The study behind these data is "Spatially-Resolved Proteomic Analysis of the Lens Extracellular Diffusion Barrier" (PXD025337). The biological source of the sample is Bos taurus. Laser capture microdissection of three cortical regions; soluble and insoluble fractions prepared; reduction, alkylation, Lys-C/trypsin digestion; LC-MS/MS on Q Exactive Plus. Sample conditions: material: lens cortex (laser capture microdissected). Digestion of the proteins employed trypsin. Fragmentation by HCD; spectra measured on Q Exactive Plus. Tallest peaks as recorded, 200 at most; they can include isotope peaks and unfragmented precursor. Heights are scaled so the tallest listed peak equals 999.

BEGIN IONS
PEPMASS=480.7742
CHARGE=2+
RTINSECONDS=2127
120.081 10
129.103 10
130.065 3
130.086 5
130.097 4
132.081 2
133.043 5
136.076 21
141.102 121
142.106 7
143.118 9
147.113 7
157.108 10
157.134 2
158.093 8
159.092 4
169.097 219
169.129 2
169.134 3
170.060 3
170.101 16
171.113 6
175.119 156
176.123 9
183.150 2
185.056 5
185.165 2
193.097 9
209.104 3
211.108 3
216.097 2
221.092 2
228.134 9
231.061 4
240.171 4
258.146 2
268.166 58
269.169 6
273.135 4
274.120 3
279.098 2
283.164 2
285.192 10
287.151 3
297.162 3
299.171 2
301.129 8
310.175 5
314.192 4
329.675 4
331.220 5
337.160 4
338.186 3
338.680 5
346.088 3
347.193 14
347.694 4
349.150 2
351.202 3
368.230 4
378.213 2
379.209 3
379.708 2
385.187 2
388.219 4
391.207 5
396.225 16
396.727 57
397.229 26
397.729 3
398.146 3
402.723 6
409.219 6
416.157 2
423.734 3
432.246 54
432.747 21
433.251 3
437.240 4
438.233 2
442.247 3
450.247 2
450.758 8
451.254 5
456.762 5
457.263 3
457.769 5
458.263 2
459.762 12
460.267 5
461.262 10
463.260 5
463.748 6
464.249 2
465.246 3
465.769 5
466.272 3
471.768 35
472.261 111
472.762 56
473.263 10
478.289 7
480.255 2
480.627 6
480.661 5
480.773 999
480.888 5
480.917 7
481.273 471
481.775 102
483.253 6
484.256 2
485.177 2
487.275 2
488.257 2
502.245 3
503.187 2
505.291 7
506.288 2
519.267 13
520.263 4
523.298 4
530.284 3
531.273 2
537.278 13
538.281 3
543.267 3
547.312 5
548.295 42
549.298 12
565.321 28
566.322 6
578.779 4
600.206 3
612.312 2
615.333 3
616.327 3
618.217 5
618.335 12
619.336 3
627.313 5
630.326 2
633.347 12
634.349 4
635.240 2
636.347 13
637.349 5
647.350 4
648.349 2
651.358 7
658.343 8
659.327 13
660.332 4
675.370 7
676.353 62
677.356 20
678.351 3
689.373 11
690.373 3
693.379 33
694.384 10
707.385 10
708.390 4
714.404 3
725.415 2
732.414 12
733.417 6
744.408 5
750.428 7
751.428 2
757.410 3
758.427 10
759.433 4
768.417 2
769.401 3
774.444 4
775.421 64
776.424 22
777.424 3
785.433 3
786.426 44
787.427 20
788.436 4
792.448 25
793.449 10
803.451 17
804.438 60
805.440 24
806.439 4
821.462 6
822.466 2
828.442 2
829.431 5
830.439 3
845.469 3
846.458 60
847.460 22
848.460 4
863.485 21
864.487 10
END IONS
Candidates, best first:
1) PAVQSFRR [99%]
PTMs: none
Calculated mass: 959.5301 Da
Precursor error: +3.9 ppm
Share of listed intensity explained: 83%
Bonds covered: 7 of 7
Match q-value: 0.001
Organism: Bos taurus
Peak annotations: imm(F) 120.081, a(2) 141.102, a(2) isotope 142.106, internal AV-CO 143.118, y(1)-H2O 157.108, y(1)-NH3 158.093, b(2) 169.097, internal AV 171.113, y(1) 175.119, y(1) isotope 176.123, internal QS 216.097, internal VQ 228.134, a(3) 240.171, b(3) 268.166, b(3) isotope 269.169, y(4) 2+ 283.164, internal AVQ 299.171, y(2)-NH3 314.192, y(2) 331.220, y(5)-H2O 2+ 338.186, y(5)-NH3 2+ 338.680, y(5) 2+ 347.193, y(5) 2+ isotope 347.694, a(4) 368.230, b(4)-H2O 378.213, internal SFR 391.207, b(4) 396.225, y(6) 2+ 396.727, y(6) 2+ isotope 397.229, y(6) 2+ 2nd isotope 397.729, y(7)-NH3 2+ 423.734, y(7) 2+ 432.246, y(7) 2+ isotope 432.747, y(7) 2+ 2nd isotope 433.251, y(3)-NH3 461.262, b(5)-H2O 465.246, precursor-H2O 2+ 471.768, precursor-NH3 2+ 472.261, precursor-NH3 2+ isotope 472.762, precursor-NH3 2+ 2nd isotope 473.263, y(3) 478.289, precursor 2+ 480.773, precursor 2+ isotope 481.273, precursor 2+ 2nd isotope 481.775, b(5) 483.253, b(5) isotope 484.256, internal QSFR 519.267, y(4)-H2O 547.312, y(4)-NH3 548.295, y(4)-NH3 isotope 549.298, y(4) 565.321, y(4) isotope 566.322, b(6)-H2O 612.312, b(6) 630.326, y(5)-H2O 675.370, y(5)-NH3 676.353, y(5)-NH3 isotope 677.356, y(5) 693.379, y(5) isotope 694.384, a(7) 758.427, a(7) isotope 759.433, b(7)-H2O 768.417, b(7)-NH3 769.401, y(6)-H2O 774.444, y(6)-NH3 775.421, y(6)-NH3 isotope 776.424, y(6)-NH3 2nd isotope 777.424, b(7) 786.426, b(7) isotope 787.427, b(7) 2nd isotope 788.436, y(6) 792.448, y(6) isotope 793.449, y(7)-H2O 845.469, y(7)-NH3 846.458, y(7)-NH3 isotope 847.460, y(7)-NH3 2nd isotope 848.460, y(7) 863.485, y(7) isotope 864.487